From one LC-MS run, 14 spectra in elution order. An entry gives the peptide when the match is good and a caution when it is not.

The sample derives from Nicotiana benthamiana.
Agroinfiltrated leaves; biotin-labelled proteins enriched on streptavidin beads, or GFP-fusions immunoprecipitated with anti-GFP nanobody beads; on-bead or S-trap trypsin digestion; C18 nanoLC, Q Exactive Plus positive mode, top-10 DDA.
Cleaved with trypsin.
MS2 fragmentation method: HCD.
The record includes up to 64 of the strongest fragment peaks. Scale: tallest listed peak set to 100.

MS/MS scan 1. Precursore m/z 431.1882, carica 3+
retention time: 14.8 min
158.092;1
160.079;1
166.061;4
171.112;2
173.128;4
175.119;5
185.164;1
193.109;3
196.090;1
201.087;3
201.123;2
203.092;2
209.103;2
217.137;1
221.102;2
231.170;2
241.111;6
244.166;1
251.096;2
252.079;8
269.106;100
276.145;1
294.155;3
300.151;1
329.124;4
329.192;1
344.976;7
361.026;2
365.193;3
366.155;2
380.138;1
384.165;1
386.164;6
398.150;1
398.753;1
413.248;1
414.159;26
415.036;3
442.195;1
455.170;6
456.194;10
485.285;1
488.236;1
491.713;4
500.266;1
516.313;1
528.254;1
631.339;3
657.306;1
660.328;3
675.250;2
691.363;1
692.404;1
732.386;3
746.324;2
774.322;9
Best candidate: HMEGYGVHAYQ 0.98
Modified residues: none | Order taken from the database: H1-M2, Y5-G6, Y10-Q11
Fragment matches: 209.103: internal HA | 241.111: a2 | 251.096: b2-H2O | 269.106: b2 | 294.155: internal GVH | 329.124: b6-H2O++ | 365.193: internal GVHA | 380.138: b3-H2O | 398.150: b3 | 455.170: b4 | 456.194: b8++ | 491.713: b9++ | 675.250: b6 | 746.324: a7 | 774.322: b7

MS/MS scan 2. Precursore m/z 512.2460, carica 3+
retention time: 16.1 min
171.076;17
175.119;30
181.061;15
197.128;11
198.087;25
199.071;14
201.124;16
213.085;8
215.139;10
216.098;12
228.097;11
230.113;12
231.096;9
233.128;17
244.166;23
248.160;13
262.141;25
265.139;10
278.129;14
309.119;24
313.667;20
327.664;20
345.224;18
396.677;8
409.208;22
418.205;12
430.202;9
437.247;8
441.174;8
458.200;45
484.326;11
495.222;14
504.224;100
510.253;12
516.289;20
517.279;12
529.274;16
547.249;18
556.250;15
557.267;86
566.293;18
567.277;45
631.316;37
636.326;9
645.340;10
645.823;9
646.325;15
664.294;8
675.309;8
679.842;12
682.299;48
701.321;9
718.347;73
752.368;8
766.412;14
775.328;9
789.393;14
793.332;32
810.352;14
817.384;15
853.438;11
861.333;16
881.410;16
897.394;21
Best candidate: GRDEVPYSNGN[+0.9840]GLR 0.50; GRDEVPYSN[+0.9840]GNGLR 0.45
The peaks do not settle the modification site.
Fragment matches, assuming the first: 175.119: y1 | 327.664: b6++ | 345.224: y3 | 430.202: a4 | 441.174: b4-NH3 | 458.200: b4 | 529.274: a5 | 557.267: b5 | 631.316: y6 | 701.321: y7-NH3 | 718.347: y7 | 789.393: a7 | 817.384: b7 | 881.410: y8

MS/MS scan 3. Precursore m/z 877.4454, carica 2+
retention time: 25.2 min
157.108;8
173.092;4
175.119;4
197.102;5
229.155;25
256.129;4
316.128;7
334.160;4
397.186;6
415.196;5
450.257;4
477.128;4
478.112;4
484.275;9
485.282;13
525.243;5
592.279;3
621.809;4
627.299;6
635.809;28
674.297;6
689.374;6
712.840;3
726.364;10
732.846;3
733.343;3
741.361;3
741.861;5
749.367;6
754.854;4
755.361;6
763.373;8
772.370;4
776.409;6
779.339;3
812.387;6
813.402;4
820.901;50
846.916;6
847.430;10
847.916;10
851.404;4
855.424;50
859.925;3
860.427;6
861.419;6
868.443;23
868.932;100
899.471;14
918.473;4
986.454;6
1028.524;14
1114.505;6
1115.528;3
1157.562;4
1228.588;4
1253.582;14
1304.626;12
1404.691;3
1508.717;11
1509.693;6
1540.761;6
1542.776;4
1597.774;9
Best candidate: RGHVFEEMQRPGTPL 0.99
Modified residues: none | Order taken from the database: H3-V4, P11-G12, P14-L15
Fragment matches: 197.102: b2-NH3 | 229.155: y2 | 256.129: internal PGT | 334.160: b3-NH3 | 450.257: b4 | 484.275: y5 | 627.299: b10-NH3++ | 635.809: b10++ | 712.840: b12++ | 726.364: b6 | 754.854: b13-NH3++ | 755.361: b13-NH3++ isotope | 763.373: b13++ | 855.424: b7 | 868.443: p-H2O++ | 868.932: p-NH3++ | 899.471: y8 | 986.454: b8 | 1028.524: y9 | 1114.505: b9 | 1157.562: y10 | 1253.582: b10-NH3 | 1304.626: y11 | 1508.717: b13-NH3 | 1540.761: y13 | 1597.774: y14

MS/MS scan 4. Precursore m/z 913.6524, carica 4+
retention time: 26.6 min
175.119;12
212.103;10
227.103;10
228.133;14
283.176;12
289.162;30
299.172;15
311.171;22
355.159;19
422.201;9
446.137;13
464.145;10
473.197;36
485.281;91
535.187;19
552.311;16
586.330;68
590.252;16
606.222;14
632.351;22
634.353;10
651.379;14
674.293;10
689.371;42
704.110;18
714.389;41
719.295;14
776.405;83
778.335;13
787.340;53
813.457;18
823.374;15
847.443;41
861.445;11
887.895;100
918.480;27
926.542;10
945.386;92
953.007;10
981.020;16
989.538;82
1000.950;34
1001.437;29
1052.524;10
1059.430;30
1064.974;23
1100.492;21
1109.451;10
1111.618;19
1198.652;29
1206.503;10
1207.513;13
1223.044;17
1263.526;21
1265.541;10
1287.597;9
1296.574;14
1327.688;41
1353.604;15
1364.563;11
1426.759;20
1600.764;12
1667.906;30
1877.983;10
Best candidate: KGAVSMNEDDVREDVEPEQASTGFNPEEADDNR with an M+1 precursor 0.90
Modified residues: none | Order taken from the database: K1-V15, P17-E18, P26-E27, A29-D31
Fragment matches: 175.119: y1 | 228.133: internal GAV | 289.162: y2 | 355.159: internal PEQ | 473.197: y8++ | 590.252: y5 | 719.295: y6 | 823.374: b15++ | 887.895: b16++ | 945.386: y8 | 1000.950: b18++ | 1059.430: y9 | 1064.974: b19++ | 1100.492: b20++ | 1206.503: y10 | 1207.513: y10 isotope | 1223.044: b23++ | 1263.526: y11 | 1296.574: b24++ | 1353.604: b25++ | 1364.563: y12

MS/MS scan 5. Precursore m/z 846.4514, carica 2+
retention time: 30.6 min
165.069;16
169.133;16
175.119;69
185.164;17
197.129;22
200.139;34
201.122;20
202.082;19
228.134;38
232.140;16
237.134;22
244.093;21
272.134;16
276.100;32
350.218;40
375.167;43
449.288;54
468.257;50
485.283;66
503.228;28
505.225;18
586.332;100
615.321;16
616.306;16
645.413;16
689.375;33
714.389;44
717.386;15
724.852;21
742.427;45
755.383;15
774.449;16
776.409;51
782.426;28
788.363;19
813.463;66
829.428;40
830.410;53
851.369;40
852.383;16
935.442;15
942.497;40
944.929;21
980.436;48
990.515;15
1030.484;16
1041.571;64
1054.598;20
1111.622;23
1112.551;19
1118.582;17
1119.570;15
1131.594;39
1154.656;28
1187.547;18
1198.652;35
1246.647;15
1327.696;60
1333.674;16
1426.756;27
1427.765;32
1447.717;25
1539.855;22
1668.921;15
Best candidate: LVHVPVEAGSEQSNLL 0.90
Modified residues: none | Order taken from the database: L1-H3, P5-V6, A8-E11
Fragment matches: 185.164: a2 | 350.218: b3 | 449.288: b4 | 645.413: b6 | 774.449: b7 | 1118.582: b11 | 1246.647: b12 | 1333.674: b13 | 1447.717: b14

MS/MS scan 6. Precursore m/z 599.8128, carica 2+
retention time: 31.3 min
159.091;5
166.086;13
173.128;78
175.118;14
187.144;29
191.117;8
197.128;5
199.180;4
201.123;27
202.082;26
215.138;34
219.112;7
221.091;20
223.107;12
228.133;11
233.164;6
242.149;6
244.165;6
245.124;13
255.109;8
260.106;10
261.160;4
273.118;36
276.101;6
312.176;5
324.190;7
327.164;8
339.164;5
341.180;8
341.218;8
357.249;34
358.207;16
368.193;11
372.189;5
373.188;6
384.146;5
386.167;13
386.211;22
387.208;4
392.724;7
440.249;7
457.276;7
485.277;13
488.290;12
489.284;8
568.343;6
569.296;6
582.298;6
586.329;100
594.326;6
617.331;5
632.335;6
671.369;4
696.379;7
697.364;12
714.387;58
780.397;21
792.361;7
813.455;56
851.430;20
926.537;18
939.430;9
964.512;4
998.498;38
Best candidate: TVFAYQ[+0.9840]MPLK 0.99
Modified residues: deamidation on Q6 | Order taken from the database: T1-V2, L9-K10
Fragment matches: 173.128: a2 | 201.123: b2 | 357.249: y3 | 488.290: y4 | 582.298: b5 | 617.331: y5 | 780.397: y6 | 851.430: y7 | 939.430: b8 | 998.498: y8

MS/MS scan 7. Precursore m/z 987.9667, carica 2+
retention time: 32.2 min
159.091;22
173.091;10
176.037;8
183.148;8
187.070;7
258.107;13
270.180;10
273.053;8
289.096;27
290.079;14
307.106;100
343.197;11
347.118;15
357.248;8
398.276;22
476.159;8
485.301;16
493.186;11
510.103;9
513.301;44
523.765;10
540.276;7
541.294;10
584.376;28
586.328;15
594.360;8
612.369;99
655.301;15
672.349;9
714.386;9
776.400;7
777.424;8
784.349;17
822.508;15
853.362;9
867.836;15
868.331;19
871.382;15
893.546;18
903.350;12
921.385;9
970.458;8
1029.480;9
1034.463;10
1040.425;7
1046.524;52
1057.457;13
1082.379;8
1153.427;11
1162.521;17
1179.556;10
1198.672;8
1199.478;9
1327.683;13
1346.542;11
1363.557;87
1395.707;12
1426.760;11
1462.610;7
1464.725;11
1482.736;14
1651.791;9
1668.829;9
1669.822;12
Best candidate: VDKGLVPLAGSNDESWC[+57.0215]Q 0.90
Modified residues: carbamidomethylation on C17 | Order taken from the database: V1-K3, G4-L5, P7-L8, G10-E14, C17-Q18
Fragment matches: 159.091: immonium W | 270.180: internal GLV | 289.096: y2-H2O | 290.079: y2-NH3 | 307.106: y2 | 343.197: b3 | 347.118: internal WC[+57.0215] | 398.276: internal KGLV | 476.159: y3-NH3 | 493.186: y3 | 513.301: b5 | 540.276: internal PLAGSN | 584.376: a6 | 594.360: b6-H2O | 612.369: b6 | 822.508: b8 | 893.546: b9 | 1082.379: y9 | 1153.427: y10 | 1346.542: y12-NH3 | 1363.557: y12 | 1395.707: b14 | 1462.610: y13 | 1464.725: b15-H2O | 1482.736: b15 | 1651.791: b16-NH3 | 1668.829: b16 | 1669.822: b16 isotope

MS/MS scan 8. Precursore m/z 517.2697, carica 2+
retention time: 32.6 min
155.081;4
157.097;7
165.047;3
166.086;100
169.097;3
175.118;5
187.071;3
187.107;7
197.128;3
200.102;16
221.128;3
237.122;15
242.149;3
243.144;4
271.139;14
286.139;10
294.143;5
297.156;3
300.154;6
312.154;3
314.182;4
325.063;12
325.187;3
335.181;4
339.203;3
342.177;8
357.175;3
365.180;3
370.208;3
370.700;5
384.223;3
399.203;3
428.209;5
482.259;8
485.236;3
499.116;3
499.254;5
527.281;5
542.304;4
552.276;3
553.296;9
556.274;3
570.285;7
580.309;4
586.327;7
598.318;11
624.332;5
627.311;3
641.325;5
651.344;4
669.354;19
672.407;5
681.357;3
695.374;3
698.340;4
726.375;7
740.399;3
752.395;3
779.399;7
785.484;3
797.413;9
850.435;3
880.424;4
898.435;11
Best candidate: VGELGAAAAGAF 0.99
Modified residues: none | Order taken from the database: V1-G2, L4-A6
Fragment matches: 157.097: b2 | 166.086: y1 | 187.071: internal GE | 200.102: internal GAA | 237.122: y2 | 242.149: internal LGA | 271.139: internal GAAA | 286.139: b3 | 294.143: y3 | 300.154: internal GEL | 357.175: internal GELG | 365.180: y4 | 527.281: b6 | 580.309: b7-H2O | 598.318: b7 | 651.344: b8-H2O | 669.354: b8 | 779.399: b10-H2O | 797.413: b10 | 850.435: b11-H2O

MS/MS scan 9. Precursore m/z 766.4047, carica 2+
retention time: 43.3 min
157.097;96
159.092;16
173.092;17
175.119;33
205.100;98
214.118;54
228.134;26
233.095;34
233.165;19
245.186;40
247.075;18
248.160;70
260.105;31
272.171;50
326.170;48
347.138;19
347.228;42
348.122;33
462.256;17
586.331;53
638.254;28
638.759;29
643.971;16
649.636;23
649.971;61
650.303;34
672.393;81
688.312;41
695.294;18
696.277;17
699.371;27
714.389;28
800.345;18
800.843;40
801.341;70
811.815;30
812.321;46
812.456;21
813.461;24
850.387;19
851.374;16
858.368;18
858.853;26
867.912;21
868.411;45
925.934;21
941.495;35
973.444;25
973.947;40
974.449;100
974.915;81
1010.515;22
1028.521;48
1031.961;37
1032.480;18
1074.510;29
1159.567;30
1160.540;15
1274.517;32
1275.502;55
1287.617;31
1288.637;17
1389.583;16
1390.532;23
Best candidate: VNLDKELESMQLL 0.90
Modified residues: none | Order taken from the database: V1-N2, L3-E6
Fragment matches: 214.118: b2 | 245.186: y2 | 699.371: b6 | 812.456: b7 | 941.495: b8 | 1010.515: b9-H2O | 1028.521: b9 | 1159.567: b10 | 1287.617: b11

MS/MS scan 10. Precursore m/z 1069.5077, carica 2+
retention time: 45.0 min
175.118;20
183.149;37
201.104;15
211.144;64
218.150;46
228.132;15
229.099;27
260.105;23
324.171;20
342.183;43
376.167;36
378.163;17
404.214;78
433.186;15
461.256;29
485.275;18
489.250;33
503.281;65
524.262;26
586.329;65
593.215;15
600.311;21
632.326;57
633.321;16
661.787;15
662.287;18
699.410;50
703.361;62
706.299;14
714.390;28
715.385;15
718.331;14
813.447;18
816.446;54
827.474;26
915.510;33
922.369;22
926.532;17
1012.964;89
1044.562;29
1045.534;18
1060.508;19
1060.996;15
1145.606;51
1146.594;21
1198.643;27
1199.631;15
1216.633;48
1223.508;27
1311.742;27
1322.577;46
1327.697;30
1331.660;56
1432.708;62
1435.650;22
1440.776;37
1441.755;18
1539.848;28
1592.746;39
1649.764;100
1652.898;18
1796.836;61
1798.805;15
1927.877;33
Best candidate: LPMFGC[+57.0215]TDATQ[+0.9840]VLAEVGEAK 0.99
Modified residues: carbamidomethylation on C6 and deamidation on Q11 | Order taken from the database: G17-E18, A19-K20
Fragment matches: 183.149: a2 | 201.104: internal PM-CO | 211.144: b2 | 218.150: y2 | 229.099: internal PM | 324.171: b3-H2O | 342.183: b3 | 376.167: internal PMF | 404.214: y4 | 433.186: internal PMFG | 461.256: a4 | 485.275: y5-H2O | 489.250: b4 | 503.281: y5 | 593.215: internal PMFGC[+57.0215] | 600.311: y12-NH3++ | 632.326: y6 | 703.361: y7 | 706.299: b6 | 816.446: y8 | 915.510: y9 | 922.369: b8 | 1012.964: y19++ | 1044.562: y10 | 1060.508: p-H2O++ | 1060.996: p-NH3++ | 1145.606: y11 | 1198.643: y12-H2O | 1199.631: y12-NH3 | 1216.633: y12 | 1223.508: b11 | 1322.577: b12 | 1331.660: y13 | 1432.708: y14 | 1435.650: b13 | 1592.746: y15 | 1649.764: y16 | 1796.836: y17 | 1927.877: y18

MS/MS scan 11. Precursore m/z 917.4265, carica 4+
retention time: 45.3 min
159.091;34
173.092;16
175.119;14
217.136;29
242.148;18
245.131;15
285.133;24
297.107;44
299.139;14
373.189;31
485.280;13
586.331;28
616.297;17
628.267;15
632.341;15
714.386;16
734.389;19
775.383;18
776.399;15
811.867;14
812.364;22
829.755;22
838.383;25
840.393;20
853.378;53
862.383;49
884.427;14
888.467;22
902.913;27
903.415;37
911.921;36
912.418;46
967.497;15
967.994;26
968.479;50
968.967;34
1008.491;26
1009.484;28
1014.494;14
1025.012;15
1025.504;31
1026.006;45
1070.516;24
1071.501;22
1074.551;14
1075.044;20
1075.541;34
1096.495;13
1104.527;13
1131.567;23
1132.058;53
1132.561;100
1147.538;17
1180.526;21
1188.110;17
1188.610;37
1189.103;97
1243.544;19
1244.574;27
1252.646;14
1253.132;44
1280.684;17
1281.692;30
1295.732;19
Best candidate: HFVGDGGTLHGVDESNTVISSNSLFSIHMPAYYD 0.90
Modified residues: none | Order taken from the database: H1-F2, V3-L9, H10-N16, S20-L24, S26-M29, P30-Y32, Y33-D34
Fragment matches: 285.133: b2 | 297.107: y2 | 628.267: y5 | 811.867: b16++ | 812.364: b16++ isotope | 853.378: b17-H2O++ | 862.383: b17++ | 884.427: b9 | 902.913: b18-H2O++ | 903.415: b18-NH3++ | 911.921: b18++ | 912.418: b18++ isotope | 968.479: b19++ | 1014.494: y18-NH3++ | 1071.501: y19-NH3++ | 1096.495: y9 | 1147.538: b23-NH3++ | 1243.544: y10

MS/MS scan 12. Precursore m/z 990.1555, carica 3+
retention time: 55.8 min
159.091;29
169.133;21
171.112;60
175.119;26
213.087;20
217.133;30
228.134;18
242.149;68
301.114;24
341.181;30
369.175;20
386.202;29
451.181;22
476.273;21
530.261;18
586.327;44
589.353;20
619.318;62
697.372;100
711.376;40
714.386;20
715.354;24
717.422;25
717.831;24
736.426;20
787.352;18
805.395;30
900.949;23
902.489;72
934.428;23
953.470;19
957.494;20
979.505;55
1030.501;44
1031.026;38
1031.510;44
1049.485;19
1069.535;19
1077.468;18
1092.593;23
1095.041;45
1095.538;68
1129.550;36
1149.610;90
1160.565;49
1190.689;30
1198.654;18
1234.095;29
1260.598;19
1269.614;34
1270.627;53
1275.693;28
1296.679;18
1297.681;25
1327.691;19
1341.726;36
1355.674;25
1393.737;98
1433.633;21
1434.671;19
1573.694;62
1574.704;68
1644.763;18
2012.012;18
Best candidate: DGPVQFEKQ[+0.9840]VEEADPFGLDQFLTEVK with an M+2 precursor 0.50; DGPVQ[+0.9840]FEKQVEEADPFGLDQFLTEVK with an M+2 precursor 0.40
Fragment matches, assuming the first: 341.181: a4 | 369.175: b4 | 476.273: y4 | 530.261: internal PFGLD | 589.353: y5 | 697.372: y12++ | 736.426: y6 | 787.352: b14++ | 979.505: y8 | 1092.593: y9 | 1129.550: b10 | 1149.610: y10 | 1296.679: y11 | 1297.681: y11 isotope | 1393.737: y12 | 1573.694: b14 | 1574.704: b14 isotope

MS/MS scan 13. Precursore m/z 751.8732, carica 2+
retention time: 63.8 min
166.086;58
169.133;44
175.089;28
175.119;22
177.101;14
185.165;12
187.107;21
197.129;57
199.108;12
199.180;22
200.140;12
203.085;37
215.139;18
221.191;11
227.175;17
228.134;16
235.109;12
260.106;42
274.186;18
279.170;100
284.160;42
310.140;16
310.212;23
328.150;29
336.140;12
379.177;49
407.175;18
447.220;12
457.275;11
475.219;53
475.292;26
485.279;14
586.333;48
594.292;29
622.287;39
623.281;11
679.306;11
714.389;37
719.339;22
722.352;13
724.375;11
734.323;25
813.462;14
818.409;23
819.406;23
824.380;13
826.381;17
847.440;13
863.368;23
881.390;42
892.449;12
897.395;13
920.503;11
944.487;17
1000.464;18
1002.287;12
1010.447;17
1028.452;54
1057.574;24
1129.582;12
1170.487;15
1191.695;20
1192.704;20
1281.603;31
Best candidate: AMGFPTEFFPVLF 0.99
Modified residues: none | Order taken from the database: A1-M2, P5-E7, P10-V11
Fragment matches: 166.086: y1 | 175.089: a2 | 203.085: b2 | 260.106: b3 | 279.170: y2 | 310.140: internal PTE-H2O | 310.212: internal PVL | 328.150: internal PTE | 336.140: internal MGF | 379.177: a4 | 407.175: b4 | 475.219: internal FPTE | 475.292: y4 | 622.287: internal PTEFF | 719.339: internal PTEFFP | 734.323: b7 | 863.368: b8-H2O | 881.390: b8 | 1000.464: a9 | 1010.447: b9-H2O | 1028.452: b9

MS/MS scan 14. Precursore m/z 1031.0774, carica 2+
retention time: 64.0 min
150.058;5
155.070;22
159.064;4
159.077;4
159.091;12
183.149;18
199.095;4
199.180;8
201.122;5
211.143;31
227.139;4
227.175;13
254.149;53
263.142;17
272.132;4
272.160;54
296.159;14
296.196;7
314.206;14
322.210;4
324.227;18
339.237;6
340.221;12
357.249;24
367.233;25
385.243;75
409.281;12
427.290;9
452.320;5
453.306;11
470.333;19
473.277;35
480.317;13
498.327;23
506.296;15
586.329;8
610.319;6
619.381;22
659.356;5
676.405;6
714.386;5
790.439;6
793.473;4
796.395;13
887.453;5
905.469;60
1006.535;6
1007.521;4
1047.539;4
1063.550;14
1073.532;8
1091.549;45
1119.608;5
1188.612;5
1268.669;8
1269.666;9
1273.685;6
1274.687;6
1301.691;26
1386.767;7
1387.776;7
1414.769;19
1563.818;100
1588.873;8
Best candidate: ASLLLPPTPILGGGDWPLLM 0.90
Modified residues: none | Order taken from the database: A1-S2, P6-T8, P9-D15, P17-L18
Fragment matches: 150.058: y1 | 159.077: b2 | 159.091: immonium W | 183.149: internal LP-CO | 199.180: internal LL-CO | 201.122: internal SL | 211.143: internal LP | 227.175: internal LL | 254.149: b3-H2O | 263.142: y2 | 272.160: b3 | 296.159: internal PPT | 296.196: internal SLL-H2O | 314.206: internal SLL | 324.227: internal LLP | 357.249: a4 | 367.233: b4-H2O | 385.243: b4 | 427.290: internal SLLL | 470.333: a5 | 473.277: y4 | 480.317: b5-H2O | 498.327: b5 | 506.296: internal PPTPI | 619.381: internal PPTPIL | 659.356: y5 | 793.473: b8 | 1268.669: y12 | 1269.666: y12 isotope | 1563.818: y15 | 1588.873: b16